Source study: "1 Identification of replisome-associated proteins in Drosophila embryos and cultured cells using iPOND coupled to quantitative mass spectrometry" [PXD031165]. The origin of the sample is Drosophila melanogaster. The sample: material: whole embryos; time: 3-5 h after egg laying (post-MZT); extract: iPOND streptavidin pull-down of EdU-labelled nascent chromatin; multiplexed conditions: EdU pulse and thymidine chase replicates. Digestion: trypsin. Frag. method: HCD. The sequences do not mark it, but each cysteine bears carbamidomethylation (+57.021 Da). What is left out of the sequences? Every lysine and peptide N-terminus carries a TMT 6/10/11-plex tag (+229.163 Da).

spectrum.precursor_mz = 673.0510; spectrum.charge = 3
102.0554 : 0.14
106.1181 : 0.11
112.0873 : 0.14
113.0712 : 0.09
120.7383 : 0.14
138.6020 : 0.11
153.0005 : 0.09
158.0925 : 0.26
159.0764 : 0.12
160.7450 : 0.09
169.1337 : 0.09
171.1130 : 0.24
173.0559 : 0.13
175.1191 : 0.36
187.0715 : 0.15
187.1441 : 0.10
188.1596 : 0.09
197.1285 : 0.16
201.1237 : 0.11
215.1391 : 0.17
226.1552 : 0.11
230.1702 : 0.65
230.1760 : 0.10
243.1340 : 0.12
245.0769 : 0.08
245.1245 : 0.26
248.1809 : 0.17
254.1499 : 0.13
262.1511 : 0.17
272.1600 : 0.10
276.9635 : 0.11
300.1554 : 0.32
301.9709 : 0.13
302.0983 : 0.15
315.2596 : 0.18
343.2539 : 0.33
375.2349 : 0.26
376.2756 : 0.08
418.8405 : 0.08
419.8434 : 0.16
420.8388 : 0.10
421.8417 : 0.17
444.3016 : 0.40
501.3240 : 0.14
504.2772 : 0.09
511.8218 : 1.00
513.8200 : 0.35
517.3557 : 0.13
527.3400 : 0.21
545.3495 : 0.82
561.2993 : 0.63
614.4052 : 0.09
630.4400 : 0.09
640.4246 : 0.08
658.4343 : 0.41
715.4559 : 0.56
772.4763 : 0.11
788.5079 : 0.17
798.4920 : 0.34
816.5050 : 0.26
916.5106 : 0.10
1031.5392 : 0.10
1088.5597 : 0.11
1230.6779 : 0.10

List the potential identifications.
LTTLGTLGDEILGEISR (prob. 0.99)

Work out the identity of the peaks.
immonium E: 102.0554
immonium R-NH3: 112.0873
y1-NH3: 158.0925
int GT: 159.0764
int LG: 171.1130
int GD: 173.0559
y1: 175.1191
int GE: 187.0715
int TL-CO: 187.1441
int TL-H2O: 197.1285
int IS: 201.1237
int TL: 215.1391
whole tag: 230.1702
int EI: 243.1340
int DE: 245.0769
y2-NH3: 245.1245
int TLG-H2O: 254.1499
y2: 262.1511
int TLG: 272.1600
int LGE: 300.1554
int GDE: 302.0983
a1: 315.2596
b1: 343.2539
y3: 375.2349
b2: 444.3016
y4: 504.2772
a3: 517.3557
b3-H2O: 527.3400
b3: 545.3495
y5: 561.2993
a4: 630.4400
b4-H2O: 640.4246
b4: 658.4343
b5: 715.4559
a6: 788.5079
b6-H2O: 798.4920
b6: 816.5050
y8: 916.5106
y9: 1031.5392
y10: 1088.5597
b10: 1230.6779